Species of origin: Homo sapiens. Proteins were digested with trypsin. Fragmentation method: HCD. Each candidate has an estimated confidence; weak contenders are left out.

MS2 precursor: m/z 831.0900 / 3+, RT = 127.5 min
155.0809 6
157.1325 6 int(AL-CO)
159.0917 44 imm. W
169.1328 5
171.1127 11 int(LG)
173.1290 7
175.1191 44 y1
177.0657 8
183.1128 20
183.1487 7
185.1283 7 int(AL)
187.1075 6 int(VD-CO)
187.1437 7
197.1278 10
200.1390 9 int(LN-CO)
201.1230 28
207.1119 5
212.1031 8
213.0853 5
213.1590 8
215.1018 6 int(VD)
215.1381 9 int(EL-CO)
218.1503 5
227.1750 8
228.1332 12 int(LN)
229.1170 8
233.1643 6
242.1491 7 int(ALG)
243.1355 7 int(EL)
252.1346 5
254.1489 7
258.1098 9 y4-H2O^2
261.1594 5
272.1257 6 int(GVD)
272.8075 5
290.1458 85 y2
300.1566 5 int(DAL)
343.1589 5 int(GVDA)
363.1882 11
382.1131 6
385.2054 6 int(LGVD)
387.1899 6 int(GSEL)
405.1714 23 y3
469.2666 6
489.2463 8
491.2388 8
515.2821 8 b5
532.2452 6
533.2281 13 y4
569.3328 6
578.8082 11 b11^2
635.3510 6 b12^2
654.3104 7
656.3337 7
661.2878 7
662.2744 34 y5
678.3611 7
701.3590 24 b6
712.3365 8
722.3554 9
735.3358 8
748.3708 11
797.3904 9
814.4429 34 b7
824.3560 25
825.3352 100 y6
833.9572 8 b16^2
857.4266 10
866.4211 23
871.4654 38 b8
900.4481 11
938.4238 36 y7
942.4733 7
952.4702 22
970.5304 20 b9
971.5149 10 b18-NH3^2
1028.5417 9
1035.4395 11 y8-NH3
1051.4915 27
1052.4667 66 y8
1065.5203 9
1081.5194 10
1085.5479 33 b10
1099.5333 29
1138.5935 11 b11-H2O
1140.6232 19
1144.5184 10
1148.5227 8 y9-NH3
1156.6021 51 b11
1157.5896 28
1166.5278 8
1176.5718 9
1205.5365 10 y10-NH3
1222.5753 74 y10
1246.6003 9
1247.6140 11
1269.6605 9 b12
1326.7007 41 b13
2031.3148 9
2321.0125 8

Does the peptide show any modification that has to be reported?
Yes. What should be reported: deamidation on N20.

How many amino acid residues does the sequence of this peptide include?
22 residues long.

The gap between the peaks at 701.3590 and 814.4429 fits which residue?
With a residue mass of 113.0841, leucine or isoleucine (L/I) matches the gap of 113.0839.

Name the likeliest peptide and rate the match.
#1 KGSELWLGVDALGLNIYEQN[Deamidated]DR (prob. 99%)

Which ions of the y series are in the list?
y1, y2, y3, y4, y5, y6, y7, y8 and y10.

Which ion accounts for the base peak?
Ion y6 is the peak at m/z 825.3352: the last 6 residues (YEQNDR), charge 1+.

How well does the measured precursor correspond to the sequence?
The calculated m/z comes out at 831.0870, for an error of +3.7 ppm.

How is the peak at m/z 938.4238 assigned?
At m/z 938.4238 the ion is y7, which denotes the last 7 residues (IYEQNDR), charge 1+.